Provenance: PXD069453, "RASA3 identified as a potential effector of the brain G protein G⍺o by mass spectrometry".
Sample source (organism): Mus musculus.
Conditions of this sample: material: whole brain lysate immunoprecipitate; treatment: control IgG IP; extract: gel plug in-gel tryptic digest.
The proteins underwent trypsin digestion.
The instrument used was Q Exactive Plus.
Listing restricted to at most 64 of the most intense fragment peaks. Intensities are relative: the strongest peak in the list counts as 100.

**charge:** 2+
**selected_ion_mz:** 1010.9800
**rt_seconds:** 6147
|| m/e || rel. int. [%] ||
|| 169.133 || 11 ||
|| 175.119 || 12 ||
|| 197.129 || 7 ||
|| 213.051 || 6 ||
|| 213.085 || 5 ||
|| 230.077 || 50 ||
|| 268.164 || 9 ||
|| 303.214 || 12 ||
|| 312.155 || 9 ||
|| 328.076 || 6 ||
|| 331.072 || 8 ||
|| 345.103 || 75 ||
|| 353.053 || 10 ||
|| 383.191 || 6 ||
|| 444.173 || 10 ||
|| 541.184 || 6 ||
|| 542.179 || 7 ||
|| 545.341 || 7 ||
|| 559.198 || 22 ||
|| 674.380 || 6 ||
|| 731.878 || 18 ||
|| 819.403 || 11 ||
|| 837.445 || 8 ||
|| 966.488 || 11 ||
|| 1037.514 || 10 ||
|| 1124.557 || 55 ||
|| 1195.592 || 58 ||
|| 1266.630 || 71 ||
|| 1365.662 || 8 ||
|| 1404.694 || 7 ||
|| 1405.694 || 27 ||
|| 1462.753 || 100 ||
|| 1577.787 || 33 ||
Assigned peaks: 169.133 int(PV-CO), 175.119 y1, 197.129 int(PV), 213.051 b2-NH3, 213.085 int(DP), 230.077 b2, 268.164 int(PVA), 303.214 y2, 312.155 int(VDP), 328.076 b3-NH3, 345.103 b3, 383.191 int(DPVA), 444.173 b4, 541.184 b5-H2O, 545.341 y4, 559.198 b5, 674.380 y5, 731.878 y13++, 837.445 y6, 966.488 y7, 1124.557 y9, 1195.592 y10, 1266.630 y11, 1462.753 y13, 1577.787 y14
Proposed peptide: NDDVDPVAASAEYELEKR (99%)
Chemical formula: C85H133N23O34; Precursor error: +3.4 ppm; Matched intensity: 87%; Species: Mus musculus; Order taken from the database: N1-D2, P6-V7, S10-A11, L15-E16